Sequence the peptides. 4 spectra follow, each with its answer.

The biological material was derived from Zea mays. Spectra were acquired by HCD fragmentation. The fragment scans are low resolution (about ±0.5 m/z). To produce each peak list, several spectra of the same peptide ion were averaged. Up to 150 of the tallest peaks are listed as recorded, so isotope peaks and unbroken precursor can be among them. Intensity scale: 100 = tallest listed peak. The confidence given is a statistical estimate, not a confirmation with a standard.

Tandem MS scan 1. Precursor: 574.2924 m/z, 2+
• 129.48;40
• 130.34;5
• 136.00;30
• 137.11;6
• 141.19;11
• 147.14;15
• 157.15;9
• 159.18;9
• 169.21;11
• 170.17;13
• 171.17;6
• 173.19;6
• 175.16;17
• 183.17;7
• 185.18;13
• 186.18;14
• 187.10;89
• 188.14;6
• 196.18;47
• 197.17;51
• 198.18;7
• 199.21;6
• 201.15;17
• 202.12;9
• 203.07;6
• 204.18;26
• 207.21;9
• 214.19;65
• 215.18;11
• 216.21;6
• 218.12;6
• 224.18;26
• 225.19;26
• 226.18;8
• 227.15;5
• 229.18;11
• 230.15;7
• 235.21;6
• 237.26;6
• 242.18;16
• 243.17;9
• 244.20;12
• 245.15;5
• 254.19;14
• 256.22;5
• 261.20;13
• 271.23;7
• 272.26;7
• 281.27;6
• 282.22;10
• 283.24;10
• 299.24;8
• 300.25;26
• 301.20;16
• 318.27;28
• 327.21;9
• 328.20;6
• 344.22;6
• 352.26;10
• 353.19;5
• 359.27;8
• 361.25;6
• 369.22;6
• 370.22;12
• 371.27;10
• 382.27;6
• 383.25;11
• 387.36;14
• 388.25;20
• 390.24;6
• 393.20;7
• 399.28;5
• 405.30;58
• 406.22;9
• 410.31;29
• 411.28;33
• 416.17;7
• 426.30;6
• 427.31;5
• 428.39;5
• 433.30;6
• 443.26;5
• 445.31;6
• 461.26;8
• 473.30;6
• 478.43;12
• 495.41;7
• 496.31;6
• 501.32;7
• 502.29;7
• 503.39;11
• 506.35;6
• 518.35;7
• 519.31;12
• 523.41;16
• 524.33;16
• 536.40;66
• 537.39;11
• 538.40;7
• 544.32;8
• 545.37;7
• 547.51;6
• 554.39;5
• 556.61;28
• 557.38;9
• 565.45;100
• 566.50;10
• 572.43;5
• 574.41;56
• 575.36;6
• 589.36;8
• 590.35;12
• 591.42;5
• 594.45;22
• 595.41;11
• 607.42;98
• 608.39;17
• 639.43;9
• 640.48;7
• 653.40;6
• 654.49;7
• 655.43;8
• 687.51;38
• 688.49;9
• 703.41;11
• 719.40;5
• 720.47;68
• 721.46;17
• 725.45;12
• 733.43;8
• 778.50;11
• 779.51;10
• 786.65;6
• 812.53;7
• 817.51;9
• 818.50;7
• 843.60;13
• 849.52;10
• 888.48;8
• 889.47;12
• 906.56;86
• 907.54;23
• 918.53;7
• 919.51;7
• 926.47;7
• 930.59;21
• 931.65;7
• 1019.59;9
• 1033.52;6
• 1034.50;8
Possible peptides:
1. QLGELAMSNGK | confident, 99%
Modifications: none | Calculated mass: 1146.5703 Da
Marked peaks:
ion	m/z
y1	147.14
y2-H2O	186.18
y2	204.18
a2	214.19
b2-H2O	224.18
b2	242.18
a3	271.23
b3-H2O	281.27
b3-NH3	282.22
b3	299.24
y3-H2O	300.25
y3	318.27
y4-NH3	388.25
y4	405.30
y4 M+1	406.22
b4-H2O	410.31
b4-NH3	411.28
b4	428.39
y5-H2O	518.35
y5-NH3	519.31
b5-H2O	523.41
y5	536.40
y5 M+1	537.39
precursor-H2O++	565.45
y6-H2O	589.36
y6-NH3	590.35
y6-NH3 M+1	591.42
b6-H2O	594.45
y6	607.42
y6 M+1	608.39
y7-NH3	703.41
y7	720.47
y7 M+1	721.46
b7-H2O	725.45
b8-H2O	812.53
y8	849.52
y9-H2O	888.48
y9-NH3	889.47
y9	906.56
y9 M+1	907.54
b9-H2O	926.47
y10	1019.59

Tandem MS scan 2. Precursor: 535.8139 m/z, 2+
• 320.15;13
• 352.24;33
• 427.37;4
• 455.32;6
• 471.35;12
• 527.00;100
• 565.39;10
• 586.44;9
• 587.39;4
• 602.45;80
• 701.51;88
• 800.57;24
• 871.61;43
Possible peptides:
1. QAAVVLAVN[Deamidated]GK | confident, 99%
Modifications: deamidation on N9 | Calculated mass: 1069.6132 Da
Marked peaks:
ion	m/z
b4-H2O	352.24
y5-H2O	471.35
precursor-H2O++	527.00
b6-NH3	565.39
y6	602.45
y7	701.51
y8	800.57
y9	871.61

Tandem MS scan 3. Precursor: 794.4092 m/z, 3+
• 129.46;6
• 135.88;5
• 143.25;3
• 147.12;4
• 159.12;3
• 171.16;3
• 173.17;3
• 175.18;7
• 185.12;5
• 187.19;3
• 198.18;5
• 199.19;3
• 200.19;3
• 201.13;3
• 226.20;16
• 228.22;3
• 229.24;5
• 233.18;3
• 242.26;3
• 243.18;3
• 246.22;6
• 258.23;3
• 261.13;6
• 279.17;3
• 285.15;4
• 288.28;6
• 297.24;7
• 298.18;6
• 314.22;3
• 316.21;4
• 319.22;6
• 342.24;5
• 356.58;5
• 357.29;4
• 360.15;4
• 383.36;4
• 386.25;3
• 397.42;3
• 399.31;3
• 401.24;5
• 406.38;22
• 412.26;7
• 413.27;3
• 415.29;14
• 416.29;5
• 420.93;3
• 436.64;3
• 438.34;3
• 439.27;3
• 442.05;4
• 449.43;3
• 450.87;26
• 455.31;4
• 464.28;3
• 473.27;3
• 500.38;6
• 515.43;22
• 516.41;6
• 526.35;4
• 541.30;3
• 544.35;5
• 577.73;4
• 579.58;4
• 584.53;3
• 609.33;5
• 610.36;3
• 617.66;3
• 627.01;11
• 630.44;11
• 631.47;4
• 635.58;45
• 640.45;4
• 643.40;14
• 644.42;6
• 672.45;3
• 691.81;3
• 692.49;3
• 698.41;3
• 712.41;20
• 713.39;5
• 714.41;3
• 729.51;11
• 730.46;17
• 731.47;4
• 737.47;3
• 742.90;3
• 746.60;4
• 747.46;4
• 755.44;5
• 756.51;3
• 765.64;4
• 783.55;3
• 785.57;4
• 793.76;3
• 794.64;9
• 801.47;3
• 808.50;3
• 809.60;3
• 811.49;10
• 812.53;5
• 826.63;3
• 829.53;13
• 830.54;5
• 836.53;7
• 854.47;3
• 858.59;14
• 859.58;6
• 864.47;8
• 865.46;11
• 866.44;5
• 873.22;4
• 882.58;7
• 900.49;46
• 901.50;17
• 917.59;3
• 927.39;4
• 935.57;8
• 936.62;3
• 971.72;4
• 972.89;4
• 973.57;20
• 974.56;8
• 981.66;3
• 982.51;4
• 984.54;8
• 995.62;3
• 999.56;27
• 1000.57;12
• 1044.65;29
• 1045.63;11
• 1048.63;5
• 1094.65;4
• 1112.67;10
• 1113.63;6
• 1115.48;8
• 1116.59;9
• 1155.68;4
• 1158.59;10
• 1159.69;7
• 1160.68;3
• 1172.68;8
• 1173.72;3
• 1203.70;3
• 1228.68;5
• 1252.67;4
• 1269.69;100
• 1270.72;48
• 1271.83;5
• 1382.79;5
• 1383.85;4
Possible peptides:
1. M[Oxidation]HTSAVSVAVLPQADEVDVQLR | confident, 99%
Modifications: oxidation on M1 | Calculated mass: 2380.2057 Da
Marked peaks:
ion	m/z
y1	175.18
b2	285.15
y2	288.28
b3	386.25
b8-H2O++	406.38
b8++	415.29
b9++	450.87
b4	473.27
y4	515.43
y4 M+1	516.41
b5	544.35
y5	630.44
y5 M+1	631.47
y11++	635.58
b6	643.40
b6 M+1	644.42
b7-H2O	712.41
b7-H2O M+1	713.39
y6	729.51
b7	730.46
b7 M+1	731.47
b8-H2O	811.49
b8-H2O M+1	812.53
b8	829.53
b8 M+1	830.54
y7	858.59
y7 M+1	859.58
b9	900.49
b9 M+1	901.50
y8	973.57
b10	999.56
b10 M+1	1000.57
y9	1044.65
y9 M+1	1045.63
b11	1112.67
b11 M+1	1113.63
y10	1172.68
y10 M+1	1173.72
y11	1269.69
y11 M+1	1270.72
y12	1382.79
y12 M+1	1383.85

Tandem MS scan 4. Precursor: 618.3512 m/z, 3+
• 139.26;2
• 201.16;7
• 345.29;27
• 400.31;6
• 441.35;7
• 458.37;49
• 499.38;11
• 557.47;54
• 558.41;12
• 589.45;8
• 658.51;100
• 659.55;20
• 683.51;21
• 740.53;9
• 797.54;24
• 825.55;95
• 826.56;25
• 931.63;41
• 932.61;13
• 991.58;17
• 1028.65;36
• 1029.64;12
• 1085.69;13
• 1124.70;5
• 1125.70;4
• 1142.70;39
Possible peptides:
1. RDGVVALGGPSWTVLLGR | probable, 90%
Modifications: none | Calculated mass: 1852.0319 Da
Marked peaks:
ion	m/z
y3	345.29
a4	400.31
y4-NH3	441.35
y4	458.37
a5	499.38
y5	557.47
y5 M+1	558.41
b12-H2O++	589.45
y6	658.51
y6 M+1	659.55
a7	683.51
a8	740.53
a9	797.54
b9	825.55
y8	931.63
y8 M+1	932.61
b11-H2O	991.58
y9	1028.65
y9 M+1	1029.64
y10	1085.69
y11-H2O	1124.70
y11	1142.70